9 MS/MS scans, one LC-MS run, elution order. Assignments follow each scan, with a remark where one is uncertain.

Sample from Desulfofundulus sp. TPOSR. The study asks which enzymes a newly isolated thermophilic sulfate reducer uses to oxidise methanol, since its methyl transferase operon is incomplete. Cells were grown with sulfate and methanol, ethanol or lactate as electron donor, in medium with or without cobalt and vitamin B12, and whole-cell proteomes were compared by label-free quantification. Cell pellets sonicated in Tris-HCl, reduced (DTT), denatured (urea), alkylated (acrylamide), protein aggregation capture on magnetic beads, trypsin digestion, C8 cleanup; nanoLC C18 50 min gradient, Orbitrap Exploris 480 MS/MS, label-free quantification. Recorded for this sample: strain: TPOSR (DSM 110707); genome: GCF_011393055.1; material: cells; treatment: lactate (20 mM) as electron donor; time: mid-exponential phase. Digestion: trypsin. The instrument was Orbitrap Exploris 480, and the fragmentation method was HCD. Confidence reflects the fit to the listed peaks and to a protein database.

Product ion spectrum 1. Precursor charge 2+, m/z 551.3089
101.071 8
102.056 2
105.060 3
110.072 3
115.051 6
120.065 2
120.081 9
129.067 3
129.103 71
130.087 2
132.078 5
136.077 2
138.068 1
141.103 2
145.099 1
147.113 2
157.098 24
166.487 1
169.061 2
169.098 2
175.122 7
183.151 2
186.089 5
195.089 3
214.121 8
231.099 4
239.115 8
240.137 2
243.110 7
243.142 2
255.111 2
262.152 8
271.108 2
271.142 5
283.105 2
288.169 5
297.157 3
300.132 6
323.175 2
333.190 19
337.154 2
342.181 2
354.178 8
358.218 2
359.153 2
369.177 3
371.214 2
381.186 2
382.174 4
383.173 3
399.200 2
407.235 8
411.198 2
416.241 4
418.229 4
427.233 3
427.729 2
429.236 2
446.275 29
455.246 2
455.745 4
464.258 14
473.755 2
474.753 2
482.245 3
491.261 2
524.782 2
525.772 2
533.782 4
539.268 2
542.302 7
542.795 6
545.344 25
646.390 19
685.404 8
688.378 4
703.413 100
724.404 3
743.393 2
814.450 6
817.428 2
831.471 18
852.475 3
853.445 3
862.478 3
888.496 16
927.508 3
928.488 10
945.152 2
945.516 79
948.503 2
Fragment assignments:
ion	m/z
y1+ +R	175.122
y2+ +S	262.152
y3+ +A	333.190
y4+ +L	446.275
y5+ +V	545.344
y6+ +T	646.390
y7+ +G	703.413
y8+ +Q	831.471
y8++	416.241
y9+ +G	888.496
y10+ +G	945.516
b2+ +GV	157.098
b3+ +G	214.121
b4+ +G	271.142
b5+ +Q	399.200
y7-H2O+	685.404
y8-NH3+	814.450
y8-H2O++	407.235
y10-H2O+	927.508
y10-NH3+	928.488
y10-H2O++	464.258
b5-H2O+	381.186
b5-NH3+	382.174
a2+	129.103
precursor-H2O++	542.302
precursor-NH3++	542.795
internal-GG	115.051
internal-GQ	186.089
internal-GGQ	243.110
internal-GGQG	300.132
internal-VGGQ	342.181
Q immonium	101.071
Likeliest peptide: GVGGQGTVLASR 0.99

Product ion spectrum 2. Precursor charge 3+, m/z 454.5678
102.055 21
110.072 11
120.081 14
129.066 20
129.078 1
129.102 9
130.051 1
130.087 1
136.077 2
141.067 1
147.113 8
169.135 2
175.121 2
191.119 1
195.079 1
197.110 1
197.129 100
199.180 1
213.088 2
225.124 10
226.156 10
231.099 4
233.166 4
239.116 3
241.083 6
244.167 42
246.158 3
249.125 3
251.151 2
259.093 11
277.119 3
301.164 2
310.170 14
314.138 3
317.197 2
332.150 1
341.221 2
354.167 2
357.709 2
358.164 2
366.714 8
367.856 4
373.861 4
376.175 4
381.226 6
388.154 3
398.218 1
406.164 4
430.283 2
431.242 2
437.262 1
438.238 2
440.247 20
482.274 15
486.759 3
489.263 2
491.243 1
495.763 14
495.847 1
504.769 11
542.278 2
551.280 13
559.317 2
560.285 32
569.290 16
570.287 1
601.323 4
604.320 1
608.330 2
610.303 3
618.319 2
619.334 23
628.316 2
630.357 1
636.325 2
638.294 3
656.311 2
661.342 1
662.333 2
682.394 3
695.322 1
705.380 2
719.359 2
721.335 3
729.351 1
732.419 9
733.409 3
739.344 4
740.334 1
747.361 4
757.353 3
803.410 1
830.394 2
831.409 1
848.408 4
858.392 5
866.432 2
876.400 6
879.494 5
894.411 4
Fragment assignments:
ion	m/z
y1+ +K	147.113
y2+ +P	244.167
y3+ +H	381.226
y3++	191.119
y4+ +T	482.274
y5+ +H	619.334
y5++	310.170
y6+ +L	732.419
y6++	366.714
y7+ +F	879.494
y7++	440.247
y8++ +E	504.769
y9++ +E	569.290
b2+ +[-18.0106]-EI	225.124
b3+ +E	354.167
b8++	491.243
y1-H2O+	129.102
y1-NH3+	130.087
y2-H2O+	226.156
y5-H2O+	601.323
y5-H2O++	301.164
y6-H2O++	357.709
y7-H2O++	431.242
y8-H2O++	495.763
y9-H2O++	560.285
a2+	197.129
internal-EE-CO	231.099
internal-HT	239.116
internal-EE-H2O	241.083
internal-EF-CO	249.125
internal-LH	251.151
internal-EE	259.093
internal-EF	277.119
internal-HTH-H2O	358.164
internal-HTH	376.175
internal-EEF-H2O	388.154
internal-FLH	398.218
internal-EEF	406.164
internal-LHTH	489.263
E immonium	102.055
H immonium	110.072
F immonium	120.081
Likeliest peptide: [-18.0106]-EIEEFLHTHPK 0.70

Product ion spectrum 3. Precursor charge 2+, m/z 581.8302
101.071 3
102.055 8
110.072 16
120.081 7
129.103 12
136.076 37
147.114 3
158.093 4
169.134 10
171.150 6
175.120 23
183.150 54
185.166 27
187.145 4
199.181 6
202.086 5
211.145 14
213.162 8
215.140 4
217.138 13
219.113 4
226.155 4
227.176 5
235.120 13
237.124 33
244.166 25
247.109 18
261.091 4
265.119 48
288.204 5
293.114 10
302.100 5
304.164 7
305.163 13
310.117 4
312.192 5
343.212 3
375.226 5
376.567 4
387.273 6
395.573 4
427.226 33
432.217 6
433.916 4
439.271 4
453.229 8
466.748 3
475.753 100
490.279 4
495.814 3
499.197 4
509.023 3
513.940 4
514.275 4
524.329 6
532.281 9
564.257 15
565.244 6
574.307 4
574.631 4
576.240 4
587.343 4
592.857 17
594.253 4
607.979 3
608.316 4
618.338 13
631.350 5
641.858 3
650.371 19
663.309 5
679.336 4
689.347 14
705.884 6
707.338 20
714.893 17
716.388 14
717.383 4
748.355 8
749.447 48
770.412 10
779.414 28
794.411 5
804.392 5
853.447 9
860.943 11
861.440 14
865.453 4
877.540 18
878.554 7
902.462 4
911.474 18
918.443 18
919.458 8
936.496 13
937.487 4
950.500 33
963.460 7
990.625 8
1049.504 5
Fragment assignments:
ion	m/z
y1+ +K	147.114
y2+ +P	244.166
y5+ +ETL	587.343
y6+ +E	716.388
y7+ +H	853.447
y7++	427.226
y8+ +P	950.500
y8++	475.753
b2+ +VL	213.162
y1-H2O+	129.103
y2-H2O+	226.155
y8-H2O++	466.748
a2+	185.166
internal-TLP	312.192
internal-PHEET	594.253
internal-PHEETL	707.338
E immonium	102.055
H immonium	110.072
Likeliest peptide: VLPHEETLPK 0.99

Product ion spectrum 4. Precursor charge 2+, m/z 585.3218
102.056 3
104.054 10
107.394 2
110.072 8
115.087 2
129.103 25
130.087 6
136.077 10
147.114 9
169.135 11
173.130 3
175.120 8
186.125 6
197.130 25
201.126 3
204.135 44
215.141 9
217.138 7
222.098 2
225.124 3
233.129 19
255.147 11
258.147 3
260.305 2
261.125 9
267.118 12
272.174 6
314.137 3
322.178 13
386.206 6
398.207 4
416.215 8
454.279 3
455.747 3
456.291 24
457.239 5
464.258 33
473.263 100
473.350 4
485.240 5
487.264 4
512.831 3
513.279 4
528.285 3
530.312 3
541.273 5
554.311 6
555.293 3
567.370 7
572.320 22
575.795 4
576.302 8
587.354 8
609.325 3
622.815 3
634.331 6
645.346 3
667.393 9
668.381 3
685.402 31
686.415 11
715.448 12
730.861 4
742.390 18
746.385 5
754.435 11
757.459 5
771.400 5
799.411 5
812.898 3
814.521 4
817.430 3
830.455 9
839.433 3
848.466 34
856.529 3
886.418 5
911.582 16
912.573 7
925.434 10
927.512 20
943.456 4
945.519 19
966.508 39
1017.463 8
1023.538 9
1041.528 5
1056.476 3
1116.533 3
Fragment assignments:
ion	m/z
y1+ +K	147.114
y2+ +G	204.135
y4+ +PD	416.215
y5+ +R	572.320
y6+ +L	685.402
y7+ +Y	848.466
y8+ +P	945.519
y8++	473.263
b2+ +[-18.0106]-EL	225.124
b3+ +P	322.178
b4+ +Y	485.240
b6+ +LR	754.435
b8+ +PD	966.508
b9+ +G	1023.538
y1-H2O+	129.103
y1-NH3+	130.087
y2-H2O+	186.125
y4-H2O+	398.207
y5-H2O+	554.311
y5-NH3+	555.293
y6-H2O+	667.393
y6-NH3+	668.381
y7-H2O+	830.455
y8-H2O+	927.512
y8-H2O++	464.258
a2+	197.130
internal-PY-CO	233.129
internal-PY	261.125
internal-PYLR	530.312
internal-PYLRPD	742.390
E immonium	102.056
Y immonium	136.077
Likeliest peptide: [-18.0106]-ELPYLRPDGK 0.65; or [-18.0106]-EIPYLRPDGK 0.05

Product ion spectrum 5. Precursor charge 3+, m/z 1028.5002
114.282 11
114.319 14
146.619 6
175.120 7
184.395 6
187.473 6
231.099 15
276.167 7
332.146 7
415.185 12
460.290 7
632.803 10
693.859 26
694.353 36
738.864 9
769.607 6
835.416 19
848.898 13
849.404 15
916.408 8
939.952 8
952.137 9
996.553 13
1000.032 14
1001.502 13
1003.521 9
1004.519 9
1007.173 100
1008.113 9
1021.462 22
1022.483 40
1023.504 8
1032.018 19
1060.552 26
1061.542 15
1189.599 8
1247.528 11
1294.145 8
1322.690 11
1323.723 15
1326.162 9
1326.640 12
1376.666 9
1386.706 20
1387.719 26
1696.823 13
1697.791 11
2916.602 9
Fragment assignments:
ion	m/z
y1+ +R	175.120
y2+ +T	276.167
y4+ +AI	460.290
y9+	1003.521
y10+ +G	1060.552
y11+ +Q[+0.9840]	1189.599
y13+ +PT	1387.719
y13++	694.353
y19++	1032.018
y24++	1326.162
y25++ +T	1376.666
b2+ +TE	231.099
b3+ +T	332.146
b9+	1021.462
b13++	738.864
b15++ +GY	848.898
y10-CH4SO+	996.553
y19-NH3++	1023.504
y24-CH4SO++	1294.145
b4-H2O+	415.185
precursor-H2O+++	1022.483
b15++ 13C	849.404
y9+ 13C	1004.519
Likeliest peptide: TETTPYGRDPEKTGYPTQ[+0.9840]GPEM[+15.9949]VAAITR 0.80; or TETTPYGRDPEKTGYPTQ[+0.9840]GP[+15.9949]EMVAAITR 0.05

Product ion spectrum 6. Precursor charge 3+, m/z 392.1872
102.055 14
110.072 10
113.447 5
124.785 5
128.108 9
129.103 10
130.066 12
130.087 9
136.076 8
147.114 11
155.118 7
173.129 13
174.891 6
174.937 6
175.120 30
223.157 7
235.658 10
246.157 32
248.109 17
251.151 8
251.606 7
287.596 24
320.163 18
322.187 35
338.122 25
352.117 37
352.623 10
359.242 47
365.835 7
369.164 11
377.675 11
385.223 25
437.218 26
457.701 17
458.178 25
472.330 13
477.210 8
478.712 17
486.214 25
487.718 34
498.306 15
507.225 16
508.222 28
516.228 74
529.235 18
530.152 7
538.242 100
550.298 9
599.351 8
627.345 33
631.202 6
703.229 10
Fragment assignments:
ion	m/z
y1+ +R	175.120
y2+ +A	246.157
y3+ +L	359.242
y4+ +L	472.330
y5++ +E[+37.9469]	320.163
y6++ +D	377.675
y8++ +GY	487.718
y9++ +T	538.242
b6+	703.229
y6-NH3++	369.164
y8-H2O++	478.712
y9-H2O++	529.235
a2+	173.129
Y immonium	136.076
Likeliest peptide: VTGYDELLAR plus a calcium ion in place of two protons (+37.947 Da), site not determined 0.90

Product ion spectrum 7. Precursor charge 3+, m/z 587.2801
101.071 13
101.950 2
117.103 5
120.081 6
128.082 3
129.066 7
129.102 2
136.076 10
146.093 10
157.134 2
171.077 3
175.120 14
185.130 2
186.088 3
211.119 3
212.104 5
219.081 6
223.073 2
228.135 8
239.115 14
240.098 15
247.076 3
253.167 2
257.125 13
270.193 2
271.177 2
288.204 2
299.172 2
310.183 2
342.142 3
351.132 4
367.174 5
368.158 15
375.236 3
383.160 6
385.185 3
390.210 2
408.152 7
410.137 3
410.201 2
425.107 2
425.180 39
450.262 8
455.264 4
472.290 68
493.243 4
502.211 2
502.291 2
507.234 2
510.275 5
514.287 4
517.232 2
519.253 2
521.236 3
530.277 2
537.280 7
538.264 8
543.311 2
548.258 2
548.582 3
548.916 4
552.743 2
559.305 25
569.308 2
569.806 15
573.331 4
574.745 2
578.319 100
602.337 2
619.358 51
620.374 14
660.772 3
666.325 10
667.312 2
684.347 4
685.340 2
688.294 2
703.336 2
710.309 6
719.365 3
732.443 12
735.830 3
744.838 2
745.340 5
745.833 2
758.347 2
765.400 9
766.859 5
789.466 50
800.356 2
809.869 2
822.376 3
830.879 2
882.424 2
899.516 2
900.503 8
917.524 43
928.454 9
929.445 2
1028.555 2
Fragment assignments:
ion	m/z
y1+ +R	175.120
y4+ +NTE	519.253
y6+ +VT	719.365
y7+ +Y	882.424
y9++ +D[+37.9469]L	574.745
y11++ +GD	660.772
y12++ +V	710.309
y13++ +I	766.859
y14++ +Q	830.879
b2+ +VQ	228.135
y13-NH3++	758.347
y14-NH3++	822.376
Q immonium	101.071
Y immonium	136.076
Likeliest peptide: VQIVGDDLYVTNTER + a calcium ion in place of two protons (+37.947 Da) (site open) 0.40

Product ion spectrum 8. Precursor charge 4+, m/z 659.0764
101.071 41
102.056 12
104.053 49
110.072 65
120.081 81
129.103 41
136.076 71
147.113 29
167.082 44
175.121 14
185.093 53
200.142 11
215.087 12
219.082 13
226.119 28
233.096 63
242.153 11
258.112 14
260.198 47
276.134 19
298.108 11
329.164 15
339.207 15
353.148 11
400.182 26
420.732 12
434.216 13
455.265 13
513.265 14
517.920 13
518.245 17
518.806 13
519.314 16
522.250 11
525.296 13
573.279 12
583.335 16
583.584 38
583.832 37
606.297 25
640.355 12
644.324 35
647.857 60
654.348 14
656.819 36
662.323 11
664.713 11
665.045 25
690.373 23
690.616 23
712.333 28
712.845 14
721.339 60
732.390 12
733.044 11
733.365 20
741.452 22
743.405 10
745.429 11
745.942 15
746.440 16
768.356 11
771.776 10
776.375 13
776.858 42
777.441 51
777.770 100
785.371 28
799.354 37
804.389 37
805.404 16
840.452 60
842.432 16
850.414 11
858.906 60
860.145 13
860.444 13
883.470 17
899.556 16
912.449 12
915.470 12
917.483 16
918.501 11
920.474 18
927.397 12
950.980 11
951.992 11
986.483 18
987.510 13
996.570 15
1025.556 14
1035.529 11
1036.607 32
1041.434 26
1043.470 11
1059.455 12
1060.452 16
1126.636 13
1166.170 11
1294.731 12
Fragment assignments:
ion	m/z
y1+ +R	175.121
y5+	640.355
y8+ +NE[+14.0157]K	1025.556
y13++	785.371
y14++ +F	858.906
y15++ +I	915.470
y16++ +A	950.980
y17++ +A	986.483
b6+	662.323
b7+ +A	733.365
b8+ +A	804.389
b9+ +I	917.483
y12-NH3++	712.845
y13-H2O++	776.375
y13-NH3++	776.858
y14-NH3++	850.414
a2+	101.071
E immonium	102.056
H immonium	110.072
F immonium	120.081
Y immonium	136.076
Likeliest peptide: AGYEQIAAIFQETADNE[+14.0157]KEHAKR 0.15; or AGYEQIAAIFQETADNEK[+14.0157]EHAKR 0.10

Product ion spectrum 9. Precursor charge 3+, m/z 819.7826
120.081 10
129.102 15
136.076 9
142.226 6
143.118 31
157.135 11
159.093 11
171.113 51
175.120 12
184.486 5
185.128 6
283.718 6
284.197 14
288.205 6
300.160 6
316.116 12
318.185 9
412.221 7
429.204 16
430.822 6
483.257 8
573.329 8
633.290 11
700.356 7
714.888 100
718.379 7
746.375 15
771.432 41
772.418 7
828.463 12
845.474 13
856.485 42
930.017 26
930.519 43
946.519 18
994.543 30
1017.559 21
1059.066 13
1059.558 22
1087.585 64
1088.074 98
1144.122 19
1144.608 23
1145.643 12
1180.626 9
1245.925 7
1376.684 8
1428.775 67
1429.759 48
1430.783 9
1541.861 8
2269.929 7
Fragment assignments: no assignments
Likeliest peptide: no confident match